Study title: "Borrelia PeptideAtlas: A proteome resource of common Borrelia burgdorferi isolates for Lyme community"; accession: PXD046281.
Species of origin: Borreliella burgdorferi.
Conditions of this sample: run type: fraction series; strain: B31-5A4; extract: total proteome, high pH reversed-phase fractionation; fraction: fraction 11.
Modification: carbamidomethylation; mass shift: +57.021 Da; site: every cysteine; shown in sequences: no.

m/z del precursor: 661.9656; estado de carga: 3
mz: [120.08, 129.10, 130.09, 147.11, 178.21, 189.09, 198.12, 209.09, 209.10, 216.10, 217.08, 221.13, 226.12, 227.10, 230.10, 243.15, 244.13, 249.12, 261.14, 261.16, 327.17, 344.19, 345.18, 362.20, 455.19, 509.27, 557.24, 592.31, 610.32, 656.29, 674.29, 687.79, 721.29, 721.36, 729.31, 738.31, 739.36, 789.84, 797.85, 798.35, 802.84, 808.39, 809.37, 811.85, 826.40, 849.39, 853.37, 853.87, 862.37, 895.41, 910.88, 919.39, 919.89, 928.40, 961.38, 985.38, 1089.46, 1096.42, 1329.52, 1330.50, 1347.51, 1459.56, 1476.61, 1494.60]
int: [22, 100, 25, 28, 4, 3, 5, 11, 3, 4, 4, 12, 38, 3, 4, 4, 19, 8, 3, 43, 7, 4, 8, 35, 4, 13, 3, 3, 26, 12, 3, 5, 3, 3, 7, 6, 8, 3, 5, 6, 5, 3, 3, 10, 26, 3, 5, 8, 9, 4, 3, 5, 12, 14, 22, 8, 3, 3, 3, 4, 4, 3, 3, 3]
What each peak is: nothing assigned
Putative IDs: no peptide assigned